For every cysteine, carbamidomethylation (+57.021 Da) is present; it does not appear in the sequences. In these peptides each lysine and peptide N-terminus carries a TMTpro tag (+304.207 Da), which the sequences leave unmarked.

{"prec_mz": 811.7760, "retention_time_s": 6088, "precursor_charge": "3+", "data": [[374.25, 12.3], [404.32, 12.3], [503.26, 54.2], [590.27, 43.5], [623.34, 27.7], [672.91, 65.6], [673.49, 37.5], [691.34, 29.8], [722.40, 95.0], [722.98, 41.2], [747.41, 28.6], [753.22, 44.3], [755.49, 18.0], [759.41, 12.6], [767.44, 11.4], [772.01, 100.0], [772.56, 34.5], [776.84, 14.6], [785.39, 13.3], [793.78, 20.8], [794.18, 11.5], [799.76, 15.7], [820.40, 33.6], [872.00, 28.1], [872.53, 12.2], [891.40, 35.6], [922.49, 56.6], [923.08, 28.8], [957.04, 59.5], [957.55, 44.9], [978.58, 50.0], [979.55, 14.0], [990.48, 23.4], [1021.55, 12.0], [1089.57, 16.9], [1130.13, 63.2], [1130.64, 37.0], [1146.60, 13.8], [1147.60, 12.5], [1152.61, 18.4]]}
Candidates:
- VPYAGWPVAVVVAETSEQAR | high
PTMs: only the fixed ones
Precursor mass error: +1.5 ppm
Protein: Periplasmic aromatic aldehyde oxidoreductase, molybdenum binding subunit YagR (KY5_0465c, A0A291Q1S9)
Neutral mass: 2432.306 Da
Stretches of unproven order: P2-W6, P7-A9, Q18-A19
Assignments: 374.25 [y3], 503.26 [y4], 590.27 [y5], 691.34 [y6], 820.40 [y7], 891.40 [y8], 990.48 [y9], 1089.57 [y10], 404.32 [b1], 978.58 [b6], 623.34 [b9 2+], 672.91 [b10 2+], 722.40 [b11 2+], 772.01 [b12 2+], 872.00 [b14 2+], 922.49 [b15 2+], 1130.13 [b19 2+], 957.04 [b16-H2O 2+], 1021.55 [b17-H2O 2+], 979.55 [b6 13C]

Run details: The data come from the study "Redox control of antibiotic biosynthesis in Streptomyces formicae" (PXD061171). Species of origin: Streptomyces formicae. Experimental condition: material: whole-cell biomass; medium: SFM agar; time: 5 days growth. The enzyme used for digestion was trypsin. MS/MS on Orbitrap Eclipse, fragmentation by CID. Expect fragment mass errors of up to 0.5 m/z.